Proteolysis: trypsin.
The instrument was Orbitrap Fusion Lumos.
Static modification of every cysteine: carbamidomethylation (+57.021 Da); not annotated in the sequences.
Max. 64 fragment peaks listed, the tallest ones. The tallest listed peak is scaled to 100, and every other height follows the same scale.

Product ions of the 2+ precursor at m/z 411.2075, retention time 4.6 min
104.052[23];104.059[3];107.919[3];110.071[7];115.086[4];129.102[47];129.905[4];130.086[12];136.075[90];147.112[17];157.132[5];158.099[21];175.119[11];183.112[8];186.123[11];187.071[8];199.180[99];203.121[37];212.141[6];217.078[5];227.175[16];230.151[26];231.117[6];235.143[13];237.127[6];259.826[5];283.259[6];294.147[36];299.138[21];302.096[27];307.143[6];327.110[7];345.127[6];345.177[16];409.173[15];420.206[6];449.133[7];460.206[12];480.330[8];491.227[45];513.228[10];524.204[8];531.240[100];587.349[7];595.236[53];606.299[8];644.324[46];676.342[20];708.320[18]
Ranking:
* LLADDM(+15.99)K [99%]
Mods: oxidation on M6
Backbone bonds with an ion: 6 of 6
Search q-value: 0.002
Precursor neutral mass: 820.400 Da
Fragment matches: 104.05 = immonium M | 129.10 = y1-H2O | 130.09 = y1-NH3 | 147.11 = y1 | 199.18 = a2 | 227.18 = b2 | 230.15 = y2-CH4SO | 294.15 = y2 | 302.10 = ADD internal | 345.18 = y3-CH4SO | 409.17 = y3 | 449.13 = ADDM(+15.99) internal | 524.20 = y4 | 531.24 = y5-CH4SO | 595.24 = y5 | 644.32 = y6-CH4SO | 708.32 = y6